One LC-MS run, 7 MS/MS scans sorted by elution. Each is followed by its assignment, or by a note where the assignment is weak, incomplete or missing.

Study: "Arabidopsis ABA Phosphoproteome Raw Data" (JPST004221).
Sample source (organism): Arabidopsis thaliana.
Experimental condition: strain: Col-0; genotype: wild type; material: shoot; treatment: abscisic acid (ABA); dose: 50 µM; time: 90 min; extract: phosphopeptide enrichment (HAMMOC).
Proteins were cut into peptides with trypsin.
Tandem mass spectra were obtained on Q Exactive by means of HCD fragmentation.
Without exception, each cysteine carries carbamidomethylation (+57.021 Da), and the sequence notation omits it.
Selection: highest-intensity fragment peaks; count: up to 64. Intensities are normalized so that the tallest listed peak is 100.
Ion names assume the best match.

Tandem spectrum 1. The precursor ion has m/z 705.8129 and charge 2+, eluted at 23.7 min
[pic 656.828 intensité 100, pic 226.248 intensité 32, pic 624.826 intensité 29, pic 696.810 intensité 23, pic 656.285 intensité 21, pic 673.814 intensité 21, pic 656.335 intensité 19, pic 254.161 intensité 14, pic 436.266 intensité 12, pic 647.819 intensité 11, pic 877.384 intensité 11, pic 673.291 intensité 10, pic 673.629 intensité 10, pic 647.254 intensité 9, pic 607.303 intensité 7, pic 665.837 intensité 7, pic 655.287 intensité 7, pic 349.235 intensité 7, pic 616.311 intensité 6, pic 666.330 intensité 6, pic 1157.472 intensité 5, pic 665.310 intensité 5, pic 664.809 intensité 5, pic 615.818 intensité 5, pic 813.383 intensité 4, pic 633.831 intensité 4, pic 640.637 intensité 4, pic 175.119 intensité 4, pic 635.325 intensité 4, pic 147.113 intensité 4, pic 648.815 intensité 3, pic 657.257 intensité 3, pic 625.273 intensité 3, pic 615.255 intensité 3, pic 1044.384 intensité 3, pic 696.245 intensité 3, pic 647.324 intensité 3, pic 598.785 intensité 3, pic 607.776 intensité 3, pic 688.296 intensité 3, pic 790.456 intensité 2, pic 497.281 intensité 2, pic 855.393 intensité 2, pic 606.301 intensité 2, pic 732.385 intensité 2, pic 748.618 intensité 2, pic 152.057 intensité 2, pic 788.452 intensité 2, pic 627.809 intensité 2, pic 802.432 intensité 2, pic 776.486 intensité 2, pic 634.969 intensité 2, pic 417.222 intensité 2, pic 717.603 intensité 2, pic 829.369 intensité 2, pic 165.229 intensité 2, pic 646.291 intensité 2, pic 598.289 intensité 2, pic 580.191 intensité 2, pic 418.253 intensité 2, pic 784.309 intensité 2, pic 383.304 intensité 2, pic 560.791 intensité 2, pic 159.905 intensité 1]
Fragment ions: {"y1+": 175.119, "b2+": 254.161, "b3-H2O+": 349.235, "y4+": 417.222, "b4-H3PO4+": 436.266, "precursor-H3PO4++": 656.828, "precursor-CH4SO++": 673.814, "precursor-H2O++": 696.810, "y8-CH4SO+": 813.383, "b7-H2O+": 829.369, "y8+": 877.384, "y9+": 1044.384, "y10+": 1157.472}
Best match: RPLS[Phospho]PESM[Oxidation]AGNR
Probability correct: 90%

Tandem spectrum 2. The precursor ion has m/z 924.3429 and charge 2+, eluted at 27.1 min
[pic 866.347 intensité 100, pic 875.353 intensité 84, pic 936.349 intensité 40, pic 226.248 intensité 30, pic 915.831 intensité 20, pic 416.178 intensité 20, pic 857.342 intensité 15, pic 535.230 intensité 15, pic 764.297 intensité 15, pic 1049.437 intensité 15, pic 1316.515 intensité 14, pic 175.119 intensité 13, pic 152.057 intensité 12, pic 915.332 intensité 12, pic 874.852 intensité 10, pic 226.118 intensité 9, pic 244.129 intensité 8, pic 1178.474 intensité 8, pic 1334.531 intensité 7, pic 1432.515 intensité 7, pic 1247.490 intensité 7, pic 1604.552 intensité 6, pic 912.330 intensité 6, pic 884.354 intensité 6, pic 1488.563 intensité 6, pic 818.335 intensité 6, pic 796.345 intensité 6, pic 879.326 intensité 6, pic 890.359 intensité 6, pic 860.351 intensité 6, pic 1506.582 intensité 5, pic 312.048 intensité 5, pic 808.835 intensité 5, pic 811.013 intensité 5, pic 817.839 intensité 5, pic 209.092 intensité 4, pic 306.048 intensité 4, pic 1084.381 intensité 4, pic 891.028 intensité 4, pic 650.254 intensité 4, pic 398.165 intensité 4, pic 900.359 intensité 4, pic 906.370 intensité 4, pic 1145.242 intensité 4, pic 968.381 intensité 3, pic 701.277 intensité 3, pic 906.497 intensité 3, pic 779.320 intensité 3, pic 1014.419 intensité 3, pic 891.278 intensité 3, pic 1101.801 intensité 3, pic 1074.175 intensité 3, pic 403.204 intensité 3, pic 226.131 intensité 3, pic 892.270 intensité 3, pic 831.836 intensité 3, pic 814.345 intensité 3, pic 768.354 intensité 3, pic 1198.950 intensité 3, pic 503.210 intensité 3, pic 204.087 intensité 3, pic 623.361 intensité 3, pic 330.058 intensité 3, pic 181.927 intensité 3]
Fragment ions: {"y1+": 175.119, "b2-H2O+": 226.118, "b2+": 244.129, "b4-H2O+": 398.165, "b4+": 416.178, "b5+": 503.210, "y4+": 535.230, "y5+": 650.254, "b7-H3PO4+": 701.277, "y6+": 764.297, "y15-H3PO4++": 817.839, "y15-H3PO4++ isotope": 818.335, "precursor-H3PO4++": 875.353, "y7+": 879.326, "b8+": 912.330, "precursor-H2O++": 915.332, "precursor-NH3++": 915.831, "y8+": 936.349, "y9+": 1049.437, "b10+": 1084.381, "y10+": 1178.474, "y11-H3PO4+": 1247.490, "y12-H3PO4+": 1334.531, "y12+": 1432.515, "y14-H3PO4+": 1506.582, "y14+": 1604.552}
Best match: DKGDSS[Phospho]EIGDNDMNDR
Probability correct: 98%

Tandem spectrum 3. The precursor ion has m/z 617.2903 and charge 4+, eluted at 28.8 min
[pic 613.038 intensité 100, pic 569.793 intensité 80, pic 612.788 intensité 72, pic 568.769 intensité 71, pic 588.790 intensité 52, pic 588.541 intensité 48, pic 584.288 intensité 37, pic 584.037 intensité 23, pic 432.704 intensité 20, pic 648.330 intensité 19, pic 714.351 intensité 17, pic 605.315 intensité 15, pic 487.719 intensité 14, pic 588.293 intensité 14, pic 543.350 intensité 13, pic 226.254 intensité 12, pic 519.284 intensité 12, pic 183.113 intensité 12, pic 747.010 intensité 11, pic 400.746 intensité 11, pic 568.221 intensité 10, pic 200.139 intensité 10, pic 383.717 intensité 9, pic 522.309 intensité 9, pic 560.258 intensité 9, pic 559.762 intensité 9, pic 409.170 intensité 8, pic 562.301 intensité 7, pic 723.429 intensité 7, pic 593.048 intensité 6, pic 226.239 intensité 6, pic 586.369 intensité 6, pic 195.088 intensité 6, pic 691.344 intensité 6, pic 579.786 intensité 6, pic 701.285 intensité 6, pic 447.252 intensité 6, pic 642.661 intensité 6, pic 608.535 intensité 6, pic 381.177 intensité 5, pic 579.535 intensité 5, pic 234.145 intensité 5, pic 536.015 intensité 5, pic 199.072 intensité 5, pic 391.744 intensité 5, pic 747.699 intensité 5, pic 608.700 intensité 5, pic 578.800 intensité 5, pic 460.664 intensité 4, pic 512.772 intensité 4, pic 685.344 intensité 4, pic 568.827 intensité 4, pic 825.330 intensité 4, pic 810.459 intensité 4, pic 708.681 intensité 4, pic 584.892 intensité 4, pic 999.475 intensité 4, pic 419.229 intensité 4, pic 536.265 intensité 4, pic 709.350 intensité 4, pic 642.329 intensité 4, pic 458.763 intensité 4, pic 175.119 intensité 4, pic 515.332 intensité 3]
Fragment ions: {"a2+": 200.139, "y2+": 234.145, "y7-H2O++": 391.744, "y7++": 400.746, "y14+++": 519.284, "y9++": 522.309, "y5+": 543.350, "y15+++": 562.301, "y16+++": 605.315, "precursor-H2O++++": 612.788, "precursor-NH3++++": 613.038, "y17+++": 648.330, "y18+++": 691.344, "y19+++": 747.010}
Best match: QVS[Phospho]EEEEGRPSDKDEKPIVSK
Probability correct: 65%
Could also be: QVSEEEEGRPS[Phospho]DKDEKPIVSK, 35%
Localization is not certain.

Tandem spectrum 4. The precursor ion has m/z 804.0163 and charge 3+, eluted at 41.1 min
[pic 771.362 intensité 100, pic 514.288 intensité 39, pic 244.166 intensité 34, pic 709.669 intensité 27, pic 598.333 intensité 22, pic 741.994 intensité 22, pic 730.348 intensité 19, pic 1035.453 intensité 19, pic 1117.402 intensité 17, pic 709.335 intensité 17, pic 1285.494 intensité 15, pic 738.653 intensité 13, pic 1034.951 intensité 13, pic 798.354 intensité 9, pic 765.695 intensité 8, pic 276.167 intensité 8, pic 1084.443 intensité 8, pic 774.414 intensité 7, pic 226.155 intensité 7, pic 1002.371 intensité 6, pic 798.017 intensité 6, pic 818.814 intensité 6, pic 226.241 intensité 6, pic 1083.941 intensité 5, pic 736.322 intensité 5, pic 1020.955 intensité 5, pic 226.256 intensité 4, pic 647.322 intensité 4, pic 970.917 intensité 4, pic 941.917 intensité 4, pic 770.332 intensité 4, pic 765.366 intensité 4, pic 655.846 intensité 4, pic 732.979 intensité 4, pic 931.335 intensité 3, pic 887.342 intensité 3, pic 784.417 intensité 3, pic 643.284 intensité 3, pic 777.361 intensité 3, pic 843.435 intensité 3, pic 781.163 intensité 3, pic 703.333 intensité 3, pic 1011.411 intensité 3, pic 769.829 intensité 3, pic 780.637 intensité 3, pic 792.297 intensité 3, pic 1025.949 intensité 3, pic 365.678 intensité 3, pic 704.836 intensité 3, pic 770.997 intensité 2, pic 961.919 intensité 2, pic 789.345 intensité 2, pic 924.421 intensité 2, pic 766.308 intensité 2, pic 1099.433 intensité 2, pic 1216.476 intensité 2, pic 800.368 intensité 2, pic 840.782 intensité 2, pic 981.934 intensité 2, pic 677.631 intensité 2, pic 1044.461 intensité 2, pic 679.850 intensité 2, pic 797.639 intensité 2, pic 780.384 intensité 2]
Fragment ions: {"y2-H2O+": 226.155, "y2+": 244.166, "y9++": 514.288, "y11-H3PO4++": 598.333, "b6+": 643.284, "y11++": 647.322, "y12-H3PO4++": 655.846, "y12++": 704.836, "y19+++": 741.994, "b14-H3PO4++": 769.829, "b14-H3PO4++ isotope": 770.332, "precursor-H3PO4+++": 771.362, "y7+": 774.414, "precursor-H2O+++": 798.017, "precursor-H2O+++ isotope": 798.354, "b14++": 818.814, "b8+": 887.342, "b18-H3PO4++": 970.917, "b9+": 1002.371, "b19-H3PO4++": 1034.951, "b19-H3PO4++ isotope": 1035.453, "b19++": 1083.941, "b19++ isotope": 1084.443, "b10+": 1117.402, "b11+": 1216.476, "b12-H3PO4+": 1285.494}
Best match: ADQRGDEDDDVS[Phospho]PRPFGTQPK
Probability correct: 90%

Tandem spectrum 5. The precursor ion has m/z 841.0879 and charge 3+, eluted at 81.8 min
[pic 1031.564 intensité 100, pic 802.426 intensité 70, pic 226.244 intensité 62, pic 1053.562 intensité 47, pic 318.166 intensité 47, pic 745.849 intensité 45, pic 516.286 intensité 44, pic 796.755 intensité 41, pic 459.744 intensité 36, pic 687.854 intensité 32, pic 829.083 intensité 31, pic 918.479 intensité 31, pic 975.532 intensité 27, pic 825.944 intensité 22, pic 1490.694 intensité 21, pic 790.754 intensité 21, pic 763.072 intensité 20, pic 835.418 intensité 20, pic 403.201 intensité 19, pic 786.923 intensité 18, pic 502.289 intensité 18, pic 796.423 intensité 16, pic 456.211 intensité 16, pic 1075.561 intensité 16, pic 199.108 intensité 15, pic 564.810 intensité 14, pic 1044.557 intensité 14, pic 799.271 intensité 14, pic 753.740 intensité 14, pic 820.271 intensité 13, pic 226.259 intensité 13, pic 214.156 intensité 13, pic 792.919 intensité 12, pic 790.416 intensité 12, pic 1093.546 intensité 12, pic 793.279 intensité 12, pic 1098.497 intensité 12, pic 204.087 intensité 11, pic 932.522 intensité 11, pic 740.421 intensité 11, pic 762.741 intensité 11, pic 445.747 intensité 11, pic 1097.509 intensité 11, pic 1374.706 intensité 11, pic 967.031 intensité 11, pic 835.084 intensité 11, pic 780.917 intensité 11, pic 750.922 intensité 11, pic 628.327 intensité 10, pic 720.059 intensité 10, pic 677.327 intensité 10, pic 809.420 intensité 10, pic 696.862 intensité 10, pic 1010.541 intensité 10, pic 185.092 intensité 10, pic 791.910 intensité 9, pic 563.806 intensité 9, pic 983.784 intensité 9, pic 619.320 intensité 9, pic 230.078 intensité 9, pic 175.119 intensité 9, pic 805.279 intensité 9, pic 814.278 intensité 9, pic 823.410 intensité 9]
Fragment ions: {"b2+": 185.092, "int(PT)": 199.108, "y3+": 318.166, "b7++": 403.201, "b8++": 459.744, "b9++": 516.286, "b10++": 564.810, "y14-H3PO4++": 696.862, "y14++": 745.849, "precursor-H2O+++": 835.084, "precursor-NH3+++": 835.418, "b8+": 918.479, "b18++": 975.532, "b19-NH3++": 1010.541, "b9+": 1031.564, "b20-H3PO4++": 1053.562, "b20-H2O++": 1093.546, "y14+": 1490.694}
Best match: SPQNLHQLLPPPRPLSSSSS[Phospho]PTT
Probability correct: 65%
Could also be: SPQNLHQLLPPPRPLSSSS[Phospho]SPTT, 20%
Localization is not certain.

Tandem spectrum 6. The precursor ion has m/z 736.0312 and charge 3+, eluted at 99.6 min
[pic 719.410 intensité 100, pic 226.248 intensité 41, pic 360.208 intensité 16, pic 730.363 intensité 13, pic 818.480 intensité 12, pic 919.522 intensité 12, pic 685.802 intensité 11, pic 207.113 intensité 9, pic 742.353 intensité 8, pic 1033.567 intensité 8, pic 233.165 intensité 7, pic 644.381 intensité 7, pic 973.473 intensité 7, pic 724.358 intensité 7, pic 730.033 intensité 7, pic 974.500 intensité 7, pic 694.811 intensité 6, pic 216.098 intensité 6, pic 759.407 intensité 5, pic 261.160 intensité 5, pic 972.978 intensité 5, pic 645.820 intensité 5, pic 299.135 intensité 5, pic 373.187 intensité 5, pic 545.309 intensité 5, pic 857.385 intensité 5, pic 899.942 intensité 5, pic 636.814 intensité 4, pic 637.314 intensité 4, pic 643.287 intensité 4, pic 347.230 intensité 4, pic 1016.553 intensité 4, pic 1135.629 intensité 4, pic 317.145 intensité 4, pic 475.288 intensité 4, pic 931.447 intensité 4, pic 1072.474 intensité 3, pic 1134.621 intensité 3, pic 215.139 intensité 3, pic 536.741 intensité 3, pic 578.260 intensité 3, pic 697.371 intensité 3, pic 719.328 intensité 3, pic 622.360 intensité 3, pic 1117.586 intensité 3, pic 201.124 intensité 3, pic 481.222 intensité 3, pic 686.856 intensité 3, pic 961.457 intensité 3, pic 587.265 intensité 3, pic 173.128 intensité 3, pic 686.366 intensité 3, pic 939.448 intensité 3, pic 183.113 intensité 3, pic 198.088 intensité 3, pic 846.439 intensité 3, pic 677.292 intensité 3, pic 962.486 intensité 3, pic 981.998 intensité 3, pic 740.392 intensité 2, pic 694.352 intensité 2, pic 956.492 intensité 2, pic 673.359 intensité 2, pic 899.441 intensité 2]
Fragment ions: {"int(TV-CO)": 173.128, "int(TV-H2O)": 183.113, "int(SQ-H2O)": 198.088, "int(TV)": 201.124, "int(SQ)": 216.098, "int(SQT-H2O)": 299.135, "int(SQT)": 317.145, "y3+": 347.230, "y6++": 360.208, "int(PFQ)": 373.187, "y4+": 475.288, "b9++": 536.741, "b5-H3PO4+": 545.309, "b10-H2O++": 578.260, "b10++": 587.265, "y5+": 622.360, "b5+": 643.287, "b6-H3PO4+": 644.381, "b12-H3PO4++": 645.820, "b12-H2O++": 685.802, "b12++": 694.811, "y6+": 719.410, "y13-NH3++": 724.358, "precursor-H2O+++": 730.033, "precursor-NH3+++": 730.363, "b6+": 742.353, "b7-H3PO4+": 759.407, "y7+": 818.480, "b8-H3PO4+": 846.439, "b7+": 857.385, "y8+": 919.522, "b9-H3PO4+": 974.500, "y9-NH3+": 1016.553, "y9+": 1033.567, "b9+": 1072.474, "y10-NH3+": 1117.586, "y10+": 1134.621, "y10+ isotope": 1135.629}
Best match: S[Phospho]FSKLVDSQTNTVPFQSLK
Probability correct: 55%
Could also be: SFS[Phospho]KLVDSQTNTVPFQSLK, 45%
Localization is not certain.

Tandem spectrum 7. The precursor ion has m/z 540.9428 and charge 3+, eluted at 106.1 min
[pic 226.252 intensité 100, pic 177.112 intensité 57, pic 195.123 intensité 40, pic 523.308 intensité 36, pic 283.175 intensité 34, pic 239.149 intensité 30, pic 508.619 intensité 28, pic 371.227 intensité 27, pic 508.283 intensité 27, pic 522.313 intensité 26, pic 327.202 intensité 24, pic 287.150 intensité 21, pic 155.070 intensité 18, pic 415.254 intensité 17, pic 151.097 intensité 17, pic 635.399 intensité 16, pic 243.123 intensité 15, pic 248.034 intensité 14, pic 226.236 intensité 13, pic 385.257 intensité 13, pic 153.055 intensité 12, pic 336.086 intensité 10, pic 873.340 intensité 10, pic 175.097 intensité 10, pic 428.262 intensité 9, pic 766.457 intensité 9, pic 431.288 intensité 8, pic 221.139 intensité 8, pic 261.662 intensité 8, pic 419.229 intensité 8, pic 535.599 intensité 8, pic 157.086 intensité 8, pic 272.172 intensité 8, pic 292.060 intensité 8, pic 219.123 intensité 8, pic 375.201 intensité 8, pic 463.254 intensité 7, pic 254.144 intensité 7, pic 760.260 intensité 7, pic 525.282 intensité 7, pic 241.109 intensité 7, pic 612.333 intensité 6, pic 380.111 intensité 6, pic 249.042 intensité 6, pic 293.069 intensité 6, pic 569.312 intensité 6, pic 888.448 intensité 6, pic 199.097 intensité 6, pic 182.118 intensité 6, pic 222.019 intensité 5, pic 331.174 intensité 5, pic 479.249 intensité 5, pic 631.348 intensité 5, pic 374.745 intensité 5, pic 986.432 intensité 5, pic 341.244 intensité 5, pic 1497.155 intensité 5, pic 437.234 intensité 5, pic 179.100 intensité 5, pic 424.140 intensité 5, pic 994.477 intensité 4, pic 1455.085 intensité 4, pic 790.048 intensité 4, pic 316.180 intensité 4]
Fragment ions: {"y4++": 261.662, "y2+": 272.172, "y6++": 374.745, "y3+": 385.257, "y7++": 431.288, "precursor-H3PO4+++": 508.283, "precursor-H3PO4+++ isotope": 508.619, "y4+": 522.313, "y9-H3PO4++": 523.308, "y5+": 635.399, "b6+": 760.260, "b7+": 873.340, "b8-H3PO4+": 888.448, "b8+": 986.432}
Best match: KDSFS[Phospho]DLLLHLPR
Probability correct: 80%
Could also be: KDS[Phospho]FSDLLLHLPR, 15%
Localization is not certain.